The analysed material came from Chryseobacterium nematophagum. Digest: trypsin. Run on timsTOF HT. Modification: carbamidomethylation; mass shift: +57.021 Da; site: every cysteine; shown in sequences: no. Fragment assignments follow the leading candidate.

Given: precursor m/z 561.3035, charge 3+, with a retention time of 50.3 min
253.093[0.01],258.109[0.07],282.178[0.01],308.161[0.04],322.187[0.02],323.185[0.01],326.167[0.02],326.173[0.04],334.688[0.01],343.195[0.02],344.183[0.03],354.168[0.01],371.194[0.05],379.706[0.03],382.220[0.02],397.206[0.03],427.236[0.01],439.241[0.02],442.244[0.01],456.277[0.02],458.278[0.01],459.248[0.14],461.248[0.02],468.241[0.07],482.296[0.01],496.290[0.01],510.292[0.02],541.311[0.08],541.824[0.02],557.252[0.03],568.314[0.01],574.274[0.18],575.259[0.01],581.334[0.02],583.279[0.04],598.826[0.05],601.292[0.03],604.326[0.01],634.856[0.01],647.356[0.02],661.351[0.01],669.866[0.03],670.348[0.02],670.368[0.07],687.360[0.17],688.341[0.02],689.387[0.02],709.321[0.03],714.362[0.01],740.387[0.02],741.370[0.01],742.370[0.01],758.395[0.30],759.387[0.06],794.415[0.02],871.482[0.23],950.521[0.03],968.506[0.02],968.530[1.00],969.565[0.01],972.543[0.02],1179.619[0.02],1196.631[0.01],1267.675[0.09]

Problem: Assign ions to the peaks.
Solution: 322.187: y2 +FR, 459.248: y3 +H, 574.274: y4 +D, 687.360: y5 +I, 758.395: y6 +A, 379.706: y6++, 871.482: y7 +L, 968.530: y8 +P, 541.311: y9++ +L, 1196.631: y10 +D, 598.826: y10++, 1267.675: y11 +A, 669.866: y12++ +A, 344.183: b3 +ETL, 601.292: b6 +AAD, 714.362: b7 +L, 557.252: y4-NH3, 740.387: y6-H2O, 741.370: y6-NH3, 371.194: y6-NH3++, 427.236: y7-H2O++, 950.521: y8-H2O, 1179.619: y10-NH3, 661.351: y12-NH3++, 326.173: b3-H2O, 397.206: b4-H2O, 468.241: b5-H2O, 583.279: b6-H2O, 253.093: int. DH, 258.109: int. AAD, 510.292: int. PLAID, 647.356: int. PLAIDH

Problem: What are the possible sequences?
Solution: ETLAADLPLAIDHFR - confident

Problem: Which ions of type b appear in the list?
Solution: b3, b6 and b7.